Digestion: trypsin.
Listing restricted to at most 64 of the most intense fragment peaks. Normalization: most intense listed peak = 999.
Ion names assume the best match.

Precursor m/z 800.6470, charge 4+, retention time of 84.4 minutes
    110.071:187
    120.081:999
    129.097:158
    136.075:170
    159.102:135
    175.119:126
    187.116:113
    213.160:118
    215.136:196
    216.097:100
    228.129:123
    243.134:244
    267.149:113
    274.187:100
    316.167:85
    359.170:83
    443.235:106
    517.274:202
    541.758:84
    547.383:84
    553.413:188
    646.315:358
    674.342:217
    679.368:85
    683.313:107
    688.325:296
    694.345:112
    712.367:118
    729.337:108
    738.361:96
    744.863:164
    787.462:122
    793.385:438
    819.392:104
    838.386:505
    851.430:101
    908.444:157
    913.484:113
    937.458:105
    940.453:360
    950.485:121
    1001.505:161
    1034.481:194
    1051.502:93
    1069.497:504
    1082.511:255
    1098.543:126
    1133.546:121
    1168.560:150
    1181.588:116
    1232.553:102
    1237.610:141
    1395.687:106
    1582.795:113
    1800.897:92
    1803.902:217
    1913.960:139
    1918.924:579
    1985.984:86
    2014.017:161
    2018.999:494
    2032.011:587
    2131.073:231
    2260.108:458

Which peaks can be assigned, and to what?
  175.119 y1 +R
  274.187 y2 +V
  517.274 y4 +NE
  646.315 y5 +E
  793.385 y6 +F
  940.453 y7 +F
  1069.497 y8 +E
  1168.560 y9 +V
  1395.687 y11 +NL
  1803.902 y15
  2018.999 y17 +SQ
  712.367 b7
  1082.511 b11
  541.758 b11^2+
  1181.588 b12 +V
  1918.924 b19
  2032.011 b20 +L
  2131.073 b21 +V
  2260.108 b22 +E
  1913.960 y16-H2O
  694.345 b7-H2O
  2014.017 b20-H2O
  213.160 internal LV
  216.097 internal NT
  110.071 immonium H
  120.081 immonium F

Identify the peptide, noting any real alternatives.
DKVGPNTPSDAVSQSIAHNLVEFFENEVR, very high

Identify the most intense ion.
m/z 120.081 = immonium F; the immonium ion of phenylalanine.

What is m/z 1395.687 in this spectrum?
m/z 1395.687: y11, the last 11 residues (NLVEFFENEVR), charge 1+.

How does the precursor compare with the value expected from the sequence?
Calculation gives m/z 800.6468, hence an error of +0.2 ppm.

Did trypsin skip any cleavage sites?
The chain stayed uncut after K2, which makes 1.